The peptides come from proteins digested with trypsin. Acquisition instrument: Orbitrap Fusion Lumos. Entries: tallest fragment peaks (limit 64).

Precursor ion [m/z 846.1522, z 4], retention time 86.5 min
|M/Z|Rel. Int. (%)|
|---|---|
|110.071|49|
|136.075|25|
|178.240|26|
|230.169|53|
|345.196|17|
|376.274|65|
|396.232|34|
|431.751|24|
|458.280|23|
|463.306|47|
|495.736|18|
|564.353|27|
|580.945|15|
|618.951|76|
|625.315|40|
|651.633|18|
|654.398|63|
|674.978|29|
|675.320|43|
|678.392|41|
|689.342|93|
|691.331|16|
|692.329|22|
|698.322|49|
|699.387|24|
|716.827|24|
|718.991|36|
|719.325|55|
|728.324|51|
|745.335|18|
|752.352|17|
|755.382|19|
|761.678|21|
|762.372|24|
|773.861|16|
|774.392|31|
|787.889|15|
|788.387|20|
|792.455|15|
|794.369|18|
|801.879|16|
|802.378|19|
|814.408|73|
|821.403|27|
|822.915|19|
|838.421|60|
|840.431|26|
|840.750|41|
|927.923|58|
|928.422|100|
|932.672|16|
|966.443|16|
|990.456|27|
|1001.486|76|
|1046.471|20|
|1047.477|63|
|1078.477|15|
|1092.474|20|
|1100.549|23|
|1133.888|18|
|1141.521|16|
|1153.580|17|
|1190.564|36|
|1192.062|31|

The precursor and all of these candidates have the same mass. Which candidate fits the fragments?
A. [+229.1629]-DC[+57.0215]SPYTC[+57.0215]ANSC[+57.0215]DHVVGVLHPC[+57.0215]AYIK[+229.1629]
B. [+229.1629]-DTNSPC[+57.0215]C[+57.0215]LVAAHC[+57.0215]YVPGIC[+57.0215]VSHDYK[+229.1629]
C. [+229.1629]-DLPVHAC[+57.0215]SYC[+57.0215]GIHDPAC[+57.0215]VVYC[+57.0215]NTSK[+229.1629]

C
How many b and y ions does each candidate match? 2 for A, 2 for B and 21 for C.

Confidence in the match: secure
What each peak is: {"110.071": "immonium H", "136.075": "immonium Y", "230.169": "whole tag", "345.196": "b1", "376.274": "y1", "396.232": "b5²⁺", "431.751": "b6²⁺", "458.280": "b2", "463.306": "y2", "564.353": "y3", "618.951": "b14³⁺", "654.398": "b4", "674.978": "b16³⁺", "678.392": "y4", "716.827": "b10²⁺", "728.324": "b17³⁺", "745.335": "b11²⁺", "794.369": "b19³⁺", "801.879": "b12²⁺", "802.378": "b12²⁺ M+1", "821.403": "y5-NH3", "838.421": "y5", "927.923": "b14²⁺", "928.422": "b14²⁺ M+1", "1001.486": "y6", "1046.471": "y16-H2O²⁺", "1100.549": "y7", "1141.521": "b18²⁺"}